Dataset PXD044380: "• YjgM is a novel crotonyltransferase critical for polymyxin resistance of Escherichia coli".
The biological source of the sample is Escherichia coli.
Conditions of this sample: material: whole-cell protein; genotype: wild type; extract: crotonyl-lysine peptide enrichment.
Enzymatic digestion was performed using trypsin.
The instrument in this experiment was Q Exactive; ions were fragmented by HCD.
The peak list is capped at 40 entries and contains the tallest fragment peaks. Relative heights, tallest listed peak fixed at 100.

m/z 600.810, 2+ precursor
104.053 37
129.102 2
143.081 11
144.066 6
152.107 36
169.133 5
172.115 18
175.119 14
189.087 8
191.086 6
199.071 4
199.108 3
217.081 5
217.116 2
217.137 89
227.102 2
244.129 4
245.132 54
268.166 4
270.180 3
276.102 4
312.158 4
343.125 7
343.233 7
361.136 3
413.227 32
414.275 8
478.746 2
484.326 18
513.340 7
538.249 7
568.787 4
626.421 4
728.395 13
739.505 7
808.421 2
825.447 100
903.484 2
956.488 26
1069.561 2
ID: MLMPEDK[+68.0262]IR (99%)
Molecular formula: C52H89N13O15S2
Calculated mass: 1199.6043 Da
Matched intensity: 70%
Cleavages seen: 5 of 8
Taxon: Escherichia coli
Observed mass: 1199.605 Da
Order not fixed by the main ion series: M1-L2, E5-D6, K7-I8
Assigned peaks: 825.447: y6 | 217.137: a2 | 245.132: b2 | 104.053: immonium M | 413.227: y6++ | 956.488: y7 | 484.326: y3 | 175.119: y1 | 728.395: y5 | 538.249: int(PEDK[+68.0262]) | 312.158: int(DK[+68.0262]) | 199.108: int(PE-CO) | 227.102: int(PE) | 478.746: y7++ | 808.421: y6-NH3